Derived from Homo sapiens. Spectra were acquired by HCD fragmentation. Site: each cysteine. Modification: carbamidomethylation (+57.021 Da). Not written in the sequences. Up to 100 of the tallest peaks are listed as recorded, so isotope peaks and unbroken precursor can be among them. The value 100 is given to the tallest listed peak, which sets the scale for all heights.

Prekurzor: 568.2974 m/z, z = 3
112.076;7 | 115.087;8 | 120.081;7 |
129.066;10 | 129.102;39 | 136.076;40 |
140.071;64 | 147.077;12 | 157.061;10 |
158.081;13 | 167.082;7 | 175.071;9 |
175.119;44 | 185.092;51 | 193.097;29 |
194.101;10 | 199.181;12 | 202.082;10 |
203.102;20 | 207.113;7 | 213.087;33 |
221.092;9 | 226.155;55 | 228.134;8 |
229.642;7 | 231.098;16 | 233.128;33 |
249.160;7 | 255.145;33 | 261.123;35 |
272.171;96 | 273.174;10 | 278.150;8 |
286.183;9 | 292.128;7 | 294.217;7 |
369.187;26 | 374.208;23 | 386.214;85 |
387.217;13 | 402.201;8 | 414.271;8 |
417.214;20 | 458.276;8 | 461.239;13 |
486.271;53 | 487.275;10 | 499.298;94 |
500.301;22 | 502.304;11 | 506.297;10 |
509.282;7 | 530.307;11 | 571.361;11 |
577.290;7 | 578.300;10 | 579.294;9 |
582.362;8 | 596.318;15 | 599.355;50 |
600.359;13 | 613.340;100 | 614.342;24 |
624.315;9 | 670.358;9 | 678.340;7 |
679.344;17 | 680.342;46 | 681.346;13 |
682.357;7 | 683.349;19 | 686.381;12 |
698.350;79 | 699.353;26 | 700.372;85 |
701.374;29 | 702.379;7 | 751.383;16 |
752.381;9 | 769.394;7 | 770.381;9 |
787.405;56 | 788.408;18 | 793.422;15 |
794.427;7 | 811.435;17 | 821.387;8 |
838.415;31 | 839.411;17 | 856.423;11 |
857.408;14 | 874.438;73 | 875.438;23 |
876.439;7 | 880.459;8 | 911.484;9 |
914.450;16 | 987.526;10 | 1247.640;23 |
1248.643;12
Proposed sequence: ETPKPYISSSNLNPR
Conf.: near certain, 99%
Also possible: none
Modifications: none | Formula: C74H119N21O25 | Share of listed intensity explained: 70% | Bonds covered: 11 of 14 | Protein: Pregnancy-specific beta-1-glycoprotein 9 (PSG9, Q00887) | Position in protein: 145-159 | Organism: Homo sapiens | Measured neutral mass: 1701.870 Da
Assignments: 136.08 = imm(Y), 147.08 = int. SS-28, 157.06 = int. SS-18, 175.07 = int. SS, 175.12 = y1, 202.08 = int. SN, 203.10 = a2, 213.09 = b2-18, 226.16 = int. PK, 228.13 = int. NL, 231.10 = b2, 233.13 = int. PY-28, 255.15 = y2-17, 261.12 = int. PY, 272.17 = y2, 273.17 = y2 iso1, 369.19 = y3-17, 374.21 = int. PYI, 386.21 = y3, 387.22 = y3 iso1, 402.20 = int. SSNL, 461.24 = int. PYIS, 486.27 = int. PKPY, 487.28 = int. PKPY iso1, 499.30 = y4, 500.30 = y4 iso1, 502.30 = int. KPYI, 596.32 = y5-17, 599.36 = int. PKPYI, 600.36 = int. PKPYI iso1, 613.34 = y5, 614.34 = y5 iso1, 682.36 = y6-18, 683.35 = y6-17, 698.35 = b6-18, 699.35 = b6-18 iso1, 700.37 = y6, 701.37 = y6 iso1, 702.38 = y6 iso2, 769.39 = y7-18, 770.38 = y7-17, 787.41 = y7, 788.41 = y7 iso1, 811.44 = b7-18, 856.42 = y8-18, 857.41 = y8-17, 874.44 = y8, 875.44 = y8 iso1, 876.44 = y8 iso2, 987.53 = y9, 1247.64 = y11, 1248.64 = y11 iso1